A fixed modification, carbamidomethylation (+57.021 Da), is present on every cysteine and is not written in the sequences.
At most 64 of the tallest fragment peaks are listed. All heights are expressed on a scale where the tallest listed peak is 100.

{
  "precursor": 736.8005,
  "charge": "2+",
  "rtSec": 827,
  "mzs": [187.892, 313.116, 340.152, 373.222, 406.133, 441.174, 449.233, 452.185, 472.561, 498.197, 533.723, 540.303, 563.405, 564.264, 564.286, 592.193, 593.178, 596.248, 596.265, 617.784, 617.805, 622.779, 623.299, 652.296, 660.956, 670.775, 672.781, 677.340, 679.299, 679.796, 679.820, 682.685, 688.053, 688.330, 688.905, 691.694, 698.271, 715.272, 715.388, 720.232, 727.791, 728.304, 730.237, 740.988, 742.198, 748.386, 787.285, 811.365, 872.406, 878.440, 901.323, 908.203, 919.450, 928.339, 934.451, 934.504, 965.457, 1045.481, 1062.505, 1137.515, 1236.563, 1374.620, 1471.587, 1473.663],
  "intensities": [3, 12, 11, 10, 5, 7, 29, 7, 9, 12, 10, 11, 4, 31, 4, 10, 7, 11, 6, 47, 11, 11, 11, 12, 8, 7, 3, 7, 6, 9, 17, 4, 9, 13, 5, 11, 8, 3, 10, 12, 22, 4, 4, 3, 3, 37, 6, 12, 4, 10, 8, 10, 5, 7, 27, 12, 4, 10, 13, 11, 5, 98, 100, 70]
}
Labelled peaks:
ion	m/z
y4	449.233
y5	564.264
y6	677.340
y7	748.386
y9	934.451
y10	1062.505
y10-NH3	1045.481
b3-H3PO4	313.116
b4-H3PO4	441.174
b5-H3PO4	498.197
b7-H3PO4	698.271
b8-H3PO4	811.365
p-H2O++	727.791
Candidates, best first:
1. S[Phospho]DQQGEALDSSQK 99%
Mods: phosphorylation on S1
Chemical formula: C54H90N17O29P
Mass error: +2.5 ppm
Intensity explained: 25%
Protein: Leucine-rich repeat flightless-interacting protein 1 (LRRFIP1, Q32MZ4)
Protein positions: 555-567
Neutral mass: 1471.586 Da
Stretches of unproven order: S1-Q3, G5-E6, S10-K13

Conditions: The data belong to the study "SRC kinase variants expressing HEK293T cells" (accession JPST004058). Organism(s): Homo sapiens. Experimental condition: strain: HEK293T; material: cell lysate; extract: TiO2 phosphopeptide enrichment. The protein sample was treated with trypsin for digestion.